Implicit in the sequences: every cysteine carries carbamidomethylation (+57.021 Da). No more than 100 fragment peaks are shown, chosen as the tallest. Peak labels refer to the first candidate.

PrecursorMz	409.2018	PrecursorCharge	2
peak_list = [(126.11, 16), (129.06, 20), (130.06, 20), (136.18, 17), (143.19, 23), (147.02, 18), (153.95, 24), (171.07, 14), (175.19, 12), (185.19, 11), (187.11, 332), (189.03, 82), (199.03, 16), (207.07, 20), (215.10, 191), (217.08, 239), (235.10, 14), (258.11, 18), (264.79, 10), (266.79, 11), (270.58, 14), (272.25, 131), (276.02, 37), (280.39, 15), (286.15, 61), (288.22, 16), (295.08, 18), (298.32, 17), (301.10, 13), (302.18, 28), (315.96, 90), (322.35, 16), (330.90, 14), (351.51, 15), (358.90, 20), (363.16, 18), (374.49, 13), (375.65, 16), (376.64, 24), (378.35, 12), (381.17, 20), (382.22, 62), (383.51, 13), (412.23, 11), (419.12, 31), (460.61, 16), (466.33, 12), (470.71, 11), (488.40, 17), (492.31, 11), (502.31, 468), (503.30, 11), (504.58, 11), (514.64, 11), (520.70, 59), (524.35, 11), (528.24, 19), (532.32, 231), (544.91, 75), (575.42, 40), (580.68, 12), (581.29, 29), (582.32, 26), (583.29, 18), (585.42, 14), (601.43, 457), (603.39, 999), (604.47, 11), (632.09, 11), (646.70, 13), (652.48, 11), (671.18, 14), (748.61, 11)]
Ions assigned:
y1-H2O: 129.06
a2: 189.03
b2: 217.08
y2: 276.02
b3: 315.96
y4: 502.31
y4 isotope: 503.30
y5: 601.43
Likeliest peptide: SEVPEEK (moderate)
Precursor neutral mass: 816.389 Da

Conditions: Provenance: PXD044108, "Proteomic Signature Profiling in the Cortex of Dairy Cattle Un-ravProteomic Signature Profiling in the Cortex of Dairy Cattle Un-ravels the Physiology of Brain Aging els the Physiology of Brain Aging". The sample analysed here came from Bos taurus. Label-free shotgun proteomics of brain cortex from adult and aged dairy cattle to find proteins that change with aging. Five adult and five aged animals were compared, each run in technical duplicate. The sample: material: brain cortex; health: healthy; treatment: aged (16-24 years). Digestion of the proteins employed trypsin. The fragmentation method was CID, and the measurements were made on LTQ Orbitrap. Low-resolution MS/MS; allow 0.5 m/z on fragment masses.